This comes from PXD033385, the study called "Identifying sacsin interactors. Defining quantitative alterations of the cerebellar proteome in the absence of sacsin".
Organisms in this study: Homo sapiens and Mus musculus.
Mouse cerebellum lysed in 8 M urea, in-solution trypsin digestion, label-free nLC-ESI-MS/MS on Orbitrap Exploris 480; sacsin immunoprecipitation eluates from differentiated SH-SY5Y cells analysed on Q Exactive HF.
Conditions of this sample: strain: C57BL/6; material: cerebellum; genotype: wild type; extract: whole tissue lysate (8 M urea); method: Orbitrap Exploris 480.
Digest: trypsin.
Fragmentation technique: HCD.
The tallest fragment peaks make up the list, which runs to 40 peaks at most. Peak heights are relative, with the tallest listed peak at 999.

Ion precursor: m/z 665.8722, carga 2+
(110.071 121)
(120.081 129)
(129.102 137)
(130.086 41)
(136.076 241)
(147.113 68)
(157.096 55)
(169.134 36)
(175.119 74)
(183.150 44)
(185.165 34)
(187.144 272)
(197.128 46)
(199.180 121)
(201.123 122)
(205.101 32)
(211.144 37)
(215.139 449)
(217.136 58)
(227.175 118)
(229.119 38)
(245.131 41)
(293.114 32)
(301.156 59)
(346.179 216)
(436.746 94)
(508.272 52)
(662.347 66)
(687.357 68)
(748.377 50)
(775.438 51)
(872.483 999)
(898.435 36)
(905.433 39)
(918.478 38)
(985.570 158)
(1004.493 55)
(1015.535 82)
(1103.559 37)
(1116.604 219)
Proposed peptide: TLMLPLTEGSLR
How sure: firm, 99%
Other contenders: n/a
Modifications: none | Explained intensity: 63% | Backbone bonds with an ion: 6 of 11 | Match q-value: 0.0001 | Neutral mass: 1329.730 Da | Stretches of unproven order: T1-L2, T7-L11
Identified fragments:
mz,ion
175.119,y1 +R
662.347,y6
775.438,y7 +L
872.483,y8 +P
436.746,y8^2
985.570,y9 +L
1116.604,y10 +M
215.139,b2 +TL
346.179,b3 +M
197.128,b2-H2O
187.144,a2
183.150,int LP-CO
201.123,int SL
211.144,int LP
217.136,int LM-CO
245.131,int LM